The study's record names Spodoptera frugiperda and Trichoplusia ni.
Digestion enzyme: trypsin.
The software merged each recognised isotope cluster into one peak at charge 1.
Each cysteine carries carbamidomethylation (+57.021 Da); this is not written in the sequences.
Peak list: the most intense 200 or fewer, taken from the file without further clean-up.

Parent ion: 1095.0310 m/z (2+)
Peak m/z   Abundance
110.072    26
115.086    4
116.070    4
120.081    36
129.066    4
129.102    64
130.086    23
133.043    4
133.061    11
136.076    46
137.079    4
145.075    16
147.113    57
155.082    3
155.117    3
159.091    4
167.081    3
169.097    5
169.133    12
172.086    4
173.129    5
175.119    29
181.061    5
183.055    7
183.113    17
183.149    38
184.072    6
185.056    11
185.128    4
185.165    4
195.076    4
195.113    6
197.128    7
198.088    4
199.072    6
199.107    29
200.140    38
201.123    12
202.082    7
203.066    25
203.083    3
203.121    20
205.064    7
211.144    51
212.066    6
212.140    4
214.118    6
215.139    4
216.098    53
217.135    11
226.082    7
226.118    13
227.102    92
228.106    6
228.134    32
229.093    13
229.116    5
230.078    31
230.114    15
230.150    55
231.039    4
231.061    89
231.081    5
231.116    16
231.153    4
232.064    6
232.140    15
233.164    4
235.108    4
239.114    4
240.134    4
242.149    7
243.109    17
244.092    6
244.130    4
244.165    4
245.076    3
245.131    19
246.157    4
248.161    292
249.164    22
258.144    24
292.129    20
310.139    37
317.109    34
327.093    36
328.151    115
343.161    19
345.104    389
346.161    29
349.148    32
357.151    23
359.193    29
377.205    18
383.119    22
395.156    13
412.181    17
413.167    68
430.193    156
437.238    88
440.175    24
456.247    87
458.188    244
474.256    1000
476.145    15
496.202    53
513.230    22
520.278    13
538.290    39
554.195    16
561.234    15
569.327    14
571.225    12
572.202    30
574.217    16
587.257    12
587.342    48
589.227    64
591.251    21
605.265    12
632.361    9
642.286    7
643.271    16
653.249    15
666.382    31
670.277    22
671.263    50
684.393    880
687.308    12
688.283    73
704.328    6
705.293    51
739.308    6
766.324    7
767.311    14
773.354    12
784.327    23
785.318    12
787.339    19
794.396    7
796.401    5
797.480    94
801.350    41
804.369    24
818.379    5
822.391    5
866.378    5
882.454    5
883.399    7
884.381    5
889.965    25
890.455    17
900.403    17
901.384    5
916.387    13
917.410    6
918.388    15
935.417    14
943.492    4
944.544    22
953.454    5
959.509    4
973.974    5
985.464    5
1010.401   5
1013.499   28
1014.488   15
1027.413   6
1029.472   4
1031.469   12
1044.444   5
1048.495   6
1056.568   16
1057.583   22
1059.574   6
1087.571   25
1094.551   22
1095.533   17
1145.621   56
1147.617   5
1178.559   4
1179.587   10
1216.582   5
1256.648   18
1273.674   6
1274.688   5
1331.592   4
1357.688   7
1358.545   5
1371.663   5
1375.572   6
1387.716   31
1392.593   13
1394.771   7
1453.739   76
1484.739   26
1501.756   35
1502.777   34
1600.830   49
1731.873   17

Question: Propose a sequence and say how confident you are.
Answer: DDNIMVNNQSNFIPLPETK (near certain, 99%)

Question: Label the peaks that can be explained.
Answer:
120.081	Imm-F
129.102	y1-H2O
130.086	y1-NH3
147.113	y1
183.149	internal IP-CO
184.072	internal SN-H2O
198.088	internal QS-H2O
199.107	internal PE-CO
200.140	internal NI-CO
202.082	internal SN
203.066	a2
203.121	internal MV-CO
211.144	internal IP
214.118	internal VN
216.098	internal QS
217.135	internal IM-CO
227.102	internal PE
228.106	internal PE M+1
228.134	internal NI
229.093	internal NN
230.078	internal DN
230.150	y2-H2O
231.061	b2
231.116	internal MV
243.109	internal NQ
245.131	internal IM
248.161	y2
249.164	y2 M+1
310.139	internal PET-H2O
317.109	a3
327.093	b3-H2O
328.151	internal PET
343.161	internal DNI
345.104	b3
349.148	internal SNF
357.151	internal NNQ
359.193	y3-H2O
377.205	y3
430.193	a4
437.238	internal PLPE
440.175	b4-H2O
456.247	y4-H2O
458.188	b4
474.256	y4
538.290	internal PLPET
561.234	a5
569.327	y5-H2O
571.225	b5-H2O
572.202	b5-NH3
587.342	y5
589.227	b5
666.382	y6-H2O
671.263	b6-NH3
684.393	y6
784.327	b7-H2O
785.318	b7-NH3
797.480	y7
916.387	b8
944.544	y8
1027.413	b9-NH3
1044.444	b9
1145.621	y10
1256.648	y11-NH3
1273.674	y11
1274.688	y11 M+1
1375.572	b12-NH3
1387.716	y12
1392.593	b12
1484.739	y13-NH3
1501.756	y13
1600.830	y14
1731.873	y15

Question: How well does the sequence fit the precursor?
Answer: Since the calculated m/z is 1095.0308, the error works out to +0.2 ppm.

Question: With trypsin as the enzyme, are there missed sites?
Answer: Count: 0.

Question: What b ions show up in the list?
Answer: b2, b3, b4, b5, b8, b9 and b12.

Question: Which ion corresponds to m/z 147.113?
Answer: That's y1 at m/z 147.113, in other words the last residue (K), charge 1+.